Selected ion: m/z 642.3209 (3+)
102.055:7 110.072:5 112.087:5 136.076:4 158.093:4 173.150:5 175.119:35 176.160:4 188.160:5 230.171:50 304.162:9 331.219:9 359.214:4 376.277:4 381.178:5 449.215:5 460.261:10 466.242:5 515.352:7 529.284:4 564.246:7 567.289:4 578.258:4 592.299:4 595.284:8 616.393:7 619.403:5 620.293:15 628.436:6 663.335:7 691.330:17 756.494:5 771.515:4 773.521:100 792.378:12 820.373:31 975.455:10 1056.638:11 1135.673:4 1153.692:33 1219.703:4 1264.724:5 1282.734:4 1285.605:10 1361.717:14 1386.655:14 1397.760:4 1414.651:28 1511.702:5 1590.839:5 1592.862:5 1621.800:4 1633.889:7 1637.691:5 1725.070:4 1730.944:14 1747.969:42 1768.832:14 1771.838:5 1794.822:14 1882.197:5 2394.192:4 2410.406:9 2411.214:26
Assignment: (tmt)-EAMAQK(tmt)EDMEER (prob. 0.90)
Mods: a TMT 6/10/11-plex tag on the N-terminus and a TMT 6/10/11-plex tag on K6 | Calculated monoisotopic mass: 1923.9436 Da | Intensity explained: 20% | Measured neutral mass: 1923.941 Da | Residues the ladder does not order: A2-D8, M9-E10
Peak assignments:
102.055 7 imm(E)
110.072 5 ?
112.087 5 imm(R-NH3)
136.076 4 ?
158.093 4 y1-NH3
173.150 5 ?
175.119 35 y1
176.160 4 ?
188.160 5 ?
230.171 50 intact tag
304.162 9 y2
331.219 9 a1
359.214 4 b1
376.277 4 ?
381.178 5 ?
449.215 5 ?
460.261 10 ?
466.242 5 ?
515.352 7 ?
529.284 4 ?
564.246 7 y4
567.289 4 ?
578.258 4 ?
592.299 4 ?
595.284 8 ?
616.393 7 ?
619.403 5 ?
620.293 15 ?
628.436 6 ?
663.335 7 ?
691.330 17 ?
756.494 5 ?
771.515 4 ?
773.521 100 ?
792.378 12 ?
820.373 31 ?
975.455 10 ?
1056.638 11 ?
1135.673 4 ?
1153.692 33 ?
1219.703 4 ?
1264.724 5 ?
1282.734 4 ?
1285.605 10 ?
1361.717 14 b8
1386.655 14 ?
1397.760 4 ?
1414.651 28 ?
1511.702 5 ?
1590.839 5 ?
1592.862 5 ?
1621.800 4 b10
1633.889 7 ?
1637.691 5 ?
1725.070 4 ?
1730.944 14 ?
1747.969 42 ?
1768.832 14 ?
1771.838 5 ?
1794.822 14 ?
1882.197 5 ?
2394.192 4 ?
2410.406 9 ?
2411.214 26 ?

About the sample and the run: The specimen is from Homo sapiens. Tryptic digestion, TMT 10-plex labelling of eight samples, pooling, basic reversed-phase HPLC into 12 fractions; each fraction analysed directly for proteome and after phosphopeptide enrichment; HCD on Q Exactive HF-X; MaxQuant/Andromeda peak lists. The proteins had been digested by trypsin. What were the spectra measured on? Q Exactive HF-X. Peaks come from MaxQuant's processed lists, in which most multiply charged fragments are given as 1+.